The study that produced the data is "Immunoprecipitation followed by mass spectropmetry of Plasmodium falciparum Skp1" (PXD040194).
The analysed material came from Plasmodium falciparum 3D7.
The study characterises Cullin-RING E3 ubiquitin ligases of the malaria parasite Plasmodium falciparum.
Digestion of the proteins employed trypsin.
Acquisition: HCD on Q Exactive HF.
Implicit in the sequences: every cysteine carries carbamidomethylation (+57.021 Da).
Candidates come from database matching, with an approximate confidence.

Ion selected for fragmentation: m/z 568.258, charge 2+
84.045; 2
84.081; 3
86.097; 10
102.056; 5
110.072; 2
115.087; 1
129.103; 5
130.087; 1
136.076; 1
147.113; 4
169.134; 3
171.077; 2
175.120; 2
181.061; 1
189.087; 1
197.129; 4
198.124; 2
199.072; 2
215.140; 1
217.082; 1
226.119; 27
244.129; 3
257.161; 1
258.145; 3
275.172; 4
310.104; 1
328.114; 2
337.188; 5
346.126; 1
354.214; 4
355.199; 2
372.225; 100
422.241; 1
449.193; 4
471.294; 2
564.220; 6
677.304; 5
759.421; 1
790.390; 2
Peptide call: ESELIDNCR
How sure: very high
Alternative assignments: -
Molecular formula: C44H74N14O19S | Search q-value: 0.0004 | Protein match: Ubiquitin-like domain-containing protein (PF3D7_0819600, Q8IB31) | Protein positions: 170-178 | Observed mass: 1134.501 Da | Order taken from the database: E1-S2, N7-C8
Identified fragments:
ion	m/z
imm. E-H2O	84.05
imm. L/I	86.10
a1	102.06
y1	175.12
a2	189.09
b2-H2O	199.07
b2	217.08
b3-H2O	328.11
b3	346.13
y3	449.19
y4	564.22
y5	677.30
y6	790.39